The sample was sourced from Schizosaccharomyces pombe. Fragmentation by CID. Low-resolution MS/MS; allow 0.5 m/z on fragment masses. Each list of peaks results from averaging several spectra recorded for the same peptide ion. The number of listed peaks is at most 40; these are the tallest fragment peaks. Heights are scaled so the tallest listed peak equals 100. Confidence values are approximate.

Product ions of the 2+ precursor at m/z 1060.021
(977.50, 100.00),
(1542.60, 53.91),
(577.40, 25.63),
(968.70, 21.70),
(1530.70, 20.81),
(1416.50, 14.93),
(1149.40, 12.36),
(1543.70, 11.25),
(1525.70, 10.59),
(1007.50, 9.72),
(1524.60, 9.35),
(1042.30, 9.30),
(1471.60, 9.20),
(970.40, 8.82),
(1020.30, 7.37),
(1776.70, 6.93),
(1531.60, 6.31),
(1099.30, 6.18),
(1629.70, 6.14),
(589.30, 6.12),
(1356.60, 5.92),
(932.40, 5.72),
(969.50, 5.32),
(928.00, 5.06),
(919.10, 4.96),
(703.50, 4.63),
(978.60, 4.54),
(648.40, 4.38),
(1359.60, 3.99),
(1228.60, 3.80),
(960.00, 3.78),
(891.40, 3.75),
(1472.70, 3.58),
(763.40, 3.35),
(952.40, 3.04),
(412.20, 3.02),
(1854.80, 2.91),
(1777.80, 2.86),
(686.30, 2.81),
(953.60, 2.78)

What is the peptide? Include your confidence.
ALASFVNGPIEEQDAPSQVF, confident

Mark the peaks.
648.40  y6
763.40  y7
891.40  y8
1020.30  y9
1149.40  y10
1359.60  y12
1416.50  y13
1530.70  y14
1629.70  y15
1776.70  y16
589.30  b6
970.40  b10
1228.60  b12
1356.60  b13
1471.60  b14
1542.60  b15
1854.80  b18
686.30  b7-NH3
952.40  b10-H2O
1524.60  b15-H2O
1525.70  b15-NH3
1472.70  b14 isotope
1531.60  y14 isotope
1543.70  b15 isotope
1777.80  y16 isotope

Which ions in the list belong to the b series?
b6, b10, b12, b13, b14, b15 and b18.

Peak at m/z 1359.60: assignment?
m/z: 1359.60 | Ion: y12 | Description: the last 12 residues (PIEEQDAPSQVF), charge 1+